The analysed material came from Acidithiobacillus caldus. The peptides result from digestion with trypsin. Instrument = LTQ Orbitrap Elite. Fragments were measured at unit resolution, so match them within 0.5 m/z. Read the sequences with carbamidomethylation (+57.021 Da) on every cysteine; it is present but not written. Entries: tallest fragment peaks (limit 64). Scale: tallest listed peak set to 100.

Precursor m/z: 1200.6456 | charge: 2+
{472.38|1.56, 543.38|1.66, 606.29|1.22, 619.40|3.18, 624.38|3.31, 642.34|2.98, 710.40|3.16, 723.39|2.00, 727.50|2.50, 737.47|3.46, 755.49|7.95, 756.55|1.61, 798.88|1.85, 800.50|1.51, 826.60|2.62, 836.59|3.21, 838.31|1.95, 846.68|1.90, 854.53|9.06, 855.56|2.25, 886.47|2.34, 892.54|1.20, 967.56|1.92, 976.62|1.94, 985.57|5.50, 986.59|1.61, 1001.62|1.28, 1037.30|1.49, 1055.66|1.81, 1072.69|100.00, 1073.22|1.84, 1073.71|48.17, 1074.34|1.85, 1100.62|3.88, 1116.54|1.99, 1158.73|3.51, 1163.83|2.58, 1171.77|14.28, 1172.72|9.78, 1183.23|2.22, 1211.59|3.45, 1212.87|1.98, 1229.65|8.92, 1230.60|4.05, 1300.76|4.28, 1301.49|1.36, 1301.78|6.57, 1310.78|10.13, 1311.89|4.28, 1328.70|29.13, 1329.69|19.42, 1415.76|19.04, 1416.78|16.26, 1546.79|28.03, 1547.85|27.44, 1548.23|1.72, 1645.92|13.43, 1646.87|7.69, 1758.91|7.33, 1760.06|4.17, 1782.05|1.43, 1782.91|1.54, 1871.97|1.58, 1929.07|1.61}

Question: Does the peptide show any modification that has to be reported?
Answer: No, none.

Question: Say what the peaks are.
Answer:
* 472.38 = y4
* 619.40 = y5
* 624.38 = b7-H2O
* 642.34 = b7
* 727.50 = a8
* 737.47 = b8-H2O
* 755.49 = b8
* 756.55 = b8 13C
* 826.60 = a9
* 836.59 = b9-H2O
* 854.53 = b9
* 855.56 = b9 13C
* 967.56 = b10-H2O
* 985.57 = b10
* 986.59 = b10 13C
* 1072.69 = y9
* 1100.62 = b11
* 1171.77 = y10
* 1172.72 = y10 13C
* 1211.59 = b12-H2O
* 1229.65 = b12
* 1230.60 = b12 13C
* 1310.78 = b13-H2O
* 1311.89 = b13-H2O 13C
* 1328.70 = b13
* 1329.69 = b13 13C
* 1415.76 = y12
* 1416.78 = y12 13C
* 1546.79 = y13
* 1547.85 = y13 13C
* 1645.92 = y14
* 1646.87 = y14 13C
* 1758.91 = y15
* 1760.06 = y15 13C

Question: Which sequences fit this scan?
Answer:
#1 VGGSDLLLVMDEVPENLFLALR (prob. 0.99)

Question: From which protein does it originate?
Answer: Large ribosomal subunit protein uL4 (rplD, A0A1E7YR25), residues 166 to 187.